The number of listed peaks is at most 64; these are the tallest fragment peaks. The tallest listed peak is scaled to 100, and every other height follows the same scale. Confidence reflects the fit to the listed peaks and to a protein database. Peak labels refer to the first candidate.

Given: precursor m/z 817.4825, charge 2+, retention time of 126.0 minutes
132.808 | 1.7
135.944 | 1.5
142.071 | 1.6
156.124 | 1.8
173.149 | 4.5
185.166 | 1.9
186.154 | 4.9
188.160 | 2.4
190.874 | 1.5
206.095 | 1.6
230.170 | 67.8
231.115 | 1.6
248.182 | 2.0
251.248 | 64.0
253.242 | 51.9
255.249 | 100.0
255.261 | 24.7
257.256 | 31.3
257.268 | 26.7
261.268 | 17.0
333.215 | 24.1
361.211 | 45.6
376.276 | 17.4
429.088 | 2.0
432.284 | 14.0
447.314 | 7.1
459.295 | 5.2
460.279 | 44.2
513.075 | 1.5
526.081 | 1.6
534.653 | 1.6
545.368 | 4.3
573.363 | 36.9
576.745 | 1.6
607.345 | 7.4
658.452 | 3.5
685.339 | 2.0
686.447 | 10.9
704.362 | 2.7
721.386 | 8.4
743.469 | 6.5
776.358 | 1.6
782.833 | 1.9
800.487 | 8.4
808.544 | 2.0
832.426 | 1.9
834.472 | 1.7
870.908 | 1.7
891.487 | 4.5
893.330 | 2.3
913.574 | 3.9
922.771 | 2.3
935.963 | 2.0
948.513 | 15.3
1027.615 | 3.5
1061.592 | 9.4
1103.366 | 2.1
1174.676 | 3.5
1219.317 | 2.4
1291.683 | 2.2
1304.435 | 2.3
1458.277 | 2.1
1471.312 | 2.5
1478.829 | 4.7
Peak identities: 230.17 cleaved tag, 333.22 a1, 361.21 b1, 376.28 y1, 432.28 a2, 447.31 y2, 460.28 b2, 545.37 a3, 573.36 b3, 607.35 y3, 658.45 a4, 686.45 b4, 704.36 y4-NH3, 721.39 y4, 743.47 b5, 800.49 b6, 834.47 y5, 891.49 y6, 913.57 b7, 948.51 y7, 1027.62 b8, 1061.59 y8, 1174.68 y9
Peptide matches:
1) (tmt)-MVLIGGINC(cam)AK(tmt), probability 99%
Formula: C66[13C]8H130N16[15N]2O18S2
Mass error: +2.7 ppm
Share of listed intensity explained: 47%
Precursor neutral mass: 1632.950 Da
Order not shown by the fragments: none

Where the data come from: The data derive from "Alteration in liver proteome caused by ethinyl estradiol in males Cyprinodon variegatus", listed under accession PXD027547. Source species: Cyprinodon variegatus. Recorded for this sample: run type: fraction series; material: liver; sex: male; TMT mix: 5 ethinyl estradiol 100 ng/L pools and 5 solvent control (DMSO) pools; time: 7 days exposure. Cleaved with trypsin. The instrument in this experiment was LTQ Orbitrap Elite.